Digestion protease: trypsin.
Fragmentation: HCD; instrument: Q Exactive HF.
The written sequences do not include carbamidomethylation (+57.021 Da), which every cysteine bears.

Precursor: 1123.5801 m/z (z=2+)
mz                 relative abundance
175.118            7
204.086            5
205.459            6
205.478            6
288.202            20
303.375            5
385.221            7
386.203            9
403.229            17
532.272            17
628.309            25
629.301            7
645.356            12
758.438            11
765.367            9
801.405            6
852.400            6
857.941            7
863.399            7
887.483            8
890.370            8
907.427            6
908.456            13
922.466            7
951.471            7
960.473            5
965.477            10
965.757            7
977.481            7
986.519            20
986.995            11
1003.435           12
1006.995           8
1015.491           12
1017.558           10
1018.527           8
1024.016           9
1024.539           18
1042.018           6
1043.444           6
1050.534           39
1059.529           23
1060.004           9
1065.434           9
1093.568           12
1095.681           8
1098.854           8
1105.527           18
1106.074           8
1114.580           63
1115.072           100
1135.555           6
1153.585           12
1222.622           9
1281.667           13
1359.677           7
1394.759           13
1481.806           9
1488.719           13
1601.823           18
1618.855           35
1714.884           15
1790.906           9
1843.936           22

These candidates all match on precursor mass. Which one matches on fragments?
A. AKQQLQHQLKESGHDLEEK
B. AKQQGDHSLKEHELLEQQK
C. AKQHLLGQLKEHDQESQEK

B - AKQQGDHSLKEHELLEQQK.

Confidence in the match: near certain, 98%
Peaks accounted for:
* 403.229 = y3
* 532.272 = y4
* 645.356 = y5
* 758.438 = y6
* 887.483 = y7
* 1024.539 = y8
* 1153.585 = y9
* 1281.667 = y10
* 1394.759 = y11
* 1481.806 = y12
* 1618.855 = y13
* 1790.906 = y15
* 1024.016 = y17 2+
* 628.309 = b6
* 765.367 = b7
* 852.400 = b8
* 965.477 = b9
* 1093.568 = b10
* 1222.622 = b11
* 1359.677 = b12
* 1488.719 = b13
* 1601.823 = b14
* 801.405 = b14 2+
* 1714.884 = b15
* 857.941 = b15 2+
* 1843.936 = b16
* 922.466 = b16 2+
* 1050.534 = b18 2+
* 385.221 = y3-H2O
* 386.203 = y3-NH3
* 1135.555 = y9-H2O
* 951.471 = y16-NH3 2+
* 1015.491 = y17-NH3 2+
* 977.481 = b17-H2O 2+
* 1042.018 = b18-NH3 2+
* 1114.580 = precursor-H2O 2+
* 1115.072 = precursor-NH3 2+